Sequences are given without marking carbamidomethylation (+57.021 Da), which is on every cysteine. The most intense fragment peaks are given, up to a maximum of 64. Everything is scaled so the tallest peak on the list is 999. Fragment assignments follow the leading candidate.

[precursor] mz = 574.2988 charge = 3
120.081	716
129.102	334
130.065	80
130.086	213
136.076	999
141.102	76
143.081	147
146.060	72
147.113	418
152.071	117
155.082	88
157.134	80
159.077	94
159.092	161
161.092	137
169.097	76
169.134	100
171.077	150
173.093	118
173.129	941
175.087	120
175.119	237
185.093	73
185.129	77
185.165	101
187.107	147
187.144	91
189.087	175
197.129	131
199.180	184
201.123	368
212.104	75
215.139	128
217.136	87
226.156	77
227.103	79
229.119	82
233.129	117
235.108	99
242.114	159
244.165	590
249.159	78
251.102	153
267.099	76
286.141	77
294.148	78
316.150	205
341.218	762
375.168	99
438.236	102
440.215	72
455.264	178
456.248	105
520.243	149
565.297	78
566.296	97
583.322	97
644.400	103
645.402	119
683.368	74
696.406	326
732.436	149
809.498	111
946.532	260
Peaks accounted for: y1 +K = 147.113, y2 +P = 244.165, y3 +P = 341.218, y4 +N = 455.264, y5 +Q = 583.322, y6 +L = 696.406, y7 +I = 809.498, b2 +ST = 189.087, y1-H2O = 129.102, y1-NH3 = 130.086, y2-H2O = 226.156, y4-NH3 = 438.236, y5-NH3 = 566.296, b2-H2O = 171.077, b3-H2O = 242.114, a2 = 161.092, Imm-Y = 136.076
Putative peptide: STATSATEYILQNPPK
Probability correct: 99%
Modified residues: none
Formula: C75H121N19O27
Calculated monoisotopic mass: 1719.8679 Da
Mass error: +3.9 ppm
Explained intensity: 42%

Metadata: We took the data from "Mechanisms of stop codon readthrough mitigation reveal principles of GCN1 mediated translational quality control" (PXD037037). The study's record names Caenorhabditis elegans and Homo sapiens. Enzyme used for proteolysis: trypsin. Fragment spectra were generated by HCD and measured on Q Exactive HF.